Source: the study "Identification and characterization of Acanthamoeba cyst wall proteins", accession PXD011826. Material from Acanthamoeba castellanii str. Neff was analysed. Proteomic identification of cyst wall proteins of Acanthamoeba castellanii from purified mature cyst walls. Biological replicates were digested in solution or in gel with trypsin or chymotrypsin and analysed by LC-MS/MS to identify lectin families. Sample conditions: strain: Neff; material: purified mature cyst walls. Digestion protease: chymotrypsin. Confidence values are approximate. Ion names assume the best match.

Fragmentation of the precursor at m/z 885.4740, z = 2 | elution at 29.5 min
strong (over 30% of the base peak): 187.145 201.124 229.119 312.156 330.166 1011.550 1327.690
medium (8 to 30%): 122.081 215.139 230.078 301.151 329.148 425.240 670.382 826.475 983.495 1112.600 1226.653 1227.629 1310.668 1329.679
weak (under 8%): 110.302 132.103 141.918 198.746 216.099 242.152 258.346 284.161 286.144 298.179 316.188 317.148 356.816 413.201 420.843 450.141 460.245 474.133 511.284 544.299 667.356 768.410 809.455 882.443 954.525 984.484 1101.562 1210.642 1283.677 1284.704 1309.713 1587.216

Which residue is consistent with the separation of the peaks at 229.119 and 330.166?
Spacing 101.047 -> threonine (T), residue mass 101.048.

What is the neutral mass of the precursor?
Mass (neutral) 1768.933 Da, computed as (m/z − 1.00728) × 2.

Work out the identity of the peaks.
132.103 y1 +L
460.245 y5
670.382 y7 +PL
826.475 y8 +R
954.525 y9 +Q
1011.550 y10 +G
1112.600 y11 +T
1226.653 y12 +N
1327.690 y13 +T
229.119 b2 +DI
330.166 b3 +T
544.299 b5 +IT
809.455 y8-NH3
1310.668 y13-NH3
312.156 b3-H2O
425.240 b4-H2O
201.124 a2
187.145 internal-IT-CO
215.139 internal-IT
216.099 internal-TN
230.078 internal-N[Deamidated]GG
298.179 internal-TIT-H2O
316.188 internal-TIT
317.148 internal-TNT
329.148 internal-N[Deamidated]GGV

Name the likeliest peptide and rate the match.
DITITNTGQRPLN[Deamidated]GGVL (probable)

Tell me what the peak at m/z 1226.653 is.
m/z: 1226.653 | Ion: y12 | Description: the last 12 residues (NTGQRPLNGGVL), charge 1+